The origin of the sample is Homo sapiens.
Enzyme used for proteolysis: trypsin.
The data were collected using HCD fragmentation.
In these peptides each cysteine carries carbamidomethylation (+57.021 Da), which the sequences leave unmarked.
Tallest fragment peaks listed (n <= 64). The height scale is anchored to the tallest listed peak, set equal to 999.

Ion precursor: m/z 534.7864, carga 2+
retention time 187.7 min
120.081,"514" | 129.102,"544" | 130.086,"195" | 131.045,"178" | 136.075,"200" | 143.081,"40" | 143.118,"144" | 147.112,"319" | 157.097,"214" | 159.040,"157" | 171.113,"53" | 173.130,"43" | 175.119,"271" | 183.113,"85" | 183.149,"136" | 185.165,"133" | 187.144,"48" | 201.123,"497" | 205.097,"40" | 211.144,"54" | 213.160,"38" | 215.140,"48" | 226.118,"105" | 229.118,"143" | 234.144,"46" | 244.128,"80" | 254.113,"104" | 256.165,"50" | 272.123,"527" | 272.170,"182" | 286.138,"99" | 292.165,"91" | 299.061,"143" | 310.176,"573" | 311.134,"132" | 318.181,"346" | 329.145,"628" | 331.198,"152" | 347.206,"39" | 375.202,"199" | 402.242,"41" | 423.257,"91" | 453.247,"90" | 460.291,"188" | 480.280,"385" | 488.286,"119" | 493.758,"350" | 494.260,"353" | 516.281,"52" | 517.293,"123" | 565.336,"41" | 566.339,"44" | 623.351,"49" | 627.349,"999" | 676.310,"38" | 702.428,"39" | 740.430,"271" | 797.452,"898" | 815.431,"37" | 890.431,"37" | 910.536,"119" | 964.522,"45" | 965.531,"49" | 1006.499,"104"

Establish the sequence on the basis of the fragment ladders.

Neutral mass 1067.558 Da (precursor m/z 534.7864, 2+).

We read the y series from the C-terminus, starting from water plus a proton (19.018):
y1 147.112: +128.094 = K
y2 310.176: +163.064 = Y
y3 423.257: +113.081 = L/I
y4 480.280: +57.023 = G
y5 627.349: +147.069 = F
y6 740.430: +113.081 = L/I
y7 797.452: +57.022 = G
y8 910.536: +113.084 = L/I
Subtract the last y ion from the whole peptide (MH+): 158.03 = D with the terminal +43.01

Starting from a proton (1.007), the b series reads from the N-terminus:
b1 159.040: +158.033 = D with the terminal +43.01
b2 272.123: +113.083 = L/I
b3 329.145: +57.022 = G

We match the spectrum to (carb)-DLGIFGLYK, calculated mass 1067.565 Da. The steps do not tell L from I, so the letters chosen there are not shown by the ladders.

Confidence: almost certain, 99%
Annotation: 120.081 -> immonium F, 129.102 -> y1-H2O, 130.086 -> y1-NH3, 131.045 -> a1, 136.075 -> immonium Y, 143.118 -> int(LG-CO), 147.112 -> y1, 159.040 -> b1, 171.113 -> int(LG), 205.097 -> int(FG), 244.128 -> a2, 254.113 -> b2-H2O, 272.123 -> b2, 292.165 -> y2-H2O, 310.176 -> y2, 311.134 -> b3-H2O, 318.181 -> int(GIF), 329.145 -> b3, 375.202 -> int(GIFG), 423.257 -> y3, 480.280 -> y4, 627.349 -> y5, 740.430 -> y6, 797.452 -> y7, 910.536 -> y8